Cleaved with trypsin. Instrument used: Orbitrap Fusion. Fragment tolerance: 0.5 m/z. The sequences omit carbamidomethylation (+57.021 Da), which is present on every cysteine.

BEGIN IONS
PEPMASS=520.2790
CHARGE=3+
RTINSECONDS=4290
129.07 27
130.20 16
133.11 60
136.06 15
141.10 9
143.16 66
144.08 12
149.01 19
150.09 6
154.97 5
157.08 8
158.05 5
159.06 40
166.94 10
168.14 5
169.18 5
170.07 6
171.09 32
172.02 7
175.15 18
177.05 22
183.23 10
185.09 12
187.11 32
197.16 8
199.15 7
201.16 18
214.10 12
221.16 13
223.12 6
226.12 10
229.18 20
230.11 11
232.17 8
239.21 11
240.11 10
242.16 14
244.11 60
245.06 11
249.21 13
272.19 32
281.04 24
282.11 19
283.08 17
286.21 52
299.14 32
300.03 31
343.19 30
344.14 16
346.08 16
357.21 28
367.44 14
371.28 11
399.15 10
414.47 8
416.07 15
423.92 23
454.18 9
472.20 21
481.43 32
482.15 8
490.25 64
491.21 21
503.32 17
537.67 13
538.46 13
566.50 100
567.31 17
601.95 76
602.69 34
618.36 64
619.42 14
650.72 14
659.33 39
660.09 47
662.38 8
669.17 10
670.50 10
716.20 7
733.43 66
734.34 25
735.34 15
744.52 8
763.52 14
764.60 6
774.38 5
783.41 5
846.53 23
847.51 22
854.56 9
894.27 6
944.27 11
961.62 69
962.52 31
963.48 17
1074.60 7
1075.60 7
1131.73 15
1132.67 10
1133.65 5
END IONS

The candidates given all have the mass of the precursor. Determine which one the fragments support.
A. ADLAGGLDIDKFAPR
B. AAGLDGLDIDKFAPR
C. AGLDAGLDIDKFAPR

C, which is AGLDAGLDIDKFAPR. Per candidate, the matched b and y ions number 20 for A, 18 for B and 23 for C.

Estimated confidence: confident, 99%
Assignments:
175.15  y1
272.19  y2
343.19  y3
490.25  y4
618.36  y5
733.43  y6
367.44  y6^2
846.53  y7
423.92  y7^2
961.62  y8
481.43  y8^2
1074.60  y9
1131.73  y10
566.50  y10^2
601.95  y11^2
659.33  y12^2
744.52  y14^2
129.07  b2
242.16  b3
357.21  b4
157.08  y1-18
214.10  a3
491.21  y4 isotope
619.42  y5 isotope
734.34  y6 isotope
962.52  y8 isotope
1132.67  y10 isotope